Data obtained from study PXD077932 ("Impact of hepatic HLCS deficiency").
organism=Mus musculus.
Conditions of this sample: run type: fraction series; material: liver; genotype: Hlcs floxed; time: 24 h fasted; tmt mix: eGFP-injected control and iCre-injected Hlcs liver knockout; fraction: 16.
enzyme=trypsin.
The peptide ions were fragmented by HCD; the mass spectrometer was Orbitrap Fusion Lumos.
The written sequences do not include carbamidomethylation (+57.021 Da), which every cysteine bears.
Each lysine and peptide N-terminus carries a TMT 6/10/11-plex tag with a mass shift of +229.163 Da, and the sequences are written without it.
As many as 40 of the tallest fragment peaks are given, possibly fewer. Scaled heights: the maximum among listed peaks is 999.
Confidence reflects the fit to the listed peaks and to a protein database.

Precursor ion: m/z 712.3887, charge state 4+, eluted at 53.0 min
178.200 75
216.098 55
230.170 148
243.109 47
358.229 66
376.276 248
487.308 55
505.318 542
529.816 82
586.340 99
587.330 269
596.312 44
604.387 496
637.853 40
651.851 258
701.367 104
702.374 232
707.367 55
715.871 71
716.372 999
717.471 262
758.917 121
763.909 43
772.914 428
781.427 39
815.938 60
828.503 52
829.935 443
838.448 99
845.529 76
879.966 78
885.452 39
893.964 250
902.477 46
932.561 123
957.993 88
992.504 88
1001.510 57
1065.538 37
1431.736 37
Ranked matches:
- QLDDKDEEINQQSQLVEK (99%)
PTMs: only the fixed ones
Molecular formula: C113[13C]12H207N28[15N]3O43
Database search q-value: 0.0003
Protein: Kinesin-1 heavy chain (Kif5b, Q61768)
Protein positions: 431-448
Taxon: Mus musculus
Neutral mass: 2845.526 Da
Residues whose order the peaks leave open: L2-D3
Peak assignments: b8++ (716.372); y2 (505.318); y3 (604.387); b10++ (829.935); b9++ (772.914); b6++ (587.330); y4 (717.471); b7++ (651.851); b11++ (893.964); y1 (376.276); whole tag (230.170); y6 (932.561); b4 (701.367); b3 (586.340); b13-H2O++ (992.504); b12++ (957.993); b5++ (529.816); y5 (845.529); b1 (358.229); b13++ (1001.510); b8-H2O++ (707.367); y2-H2O (487.308); int QS (216.098); y5-NH3 (828.503); int NQ (243.109); b9-H2O++ (763.909); b11-NH3++ (885.452); b14++ (1065.538); b8 (1431.736)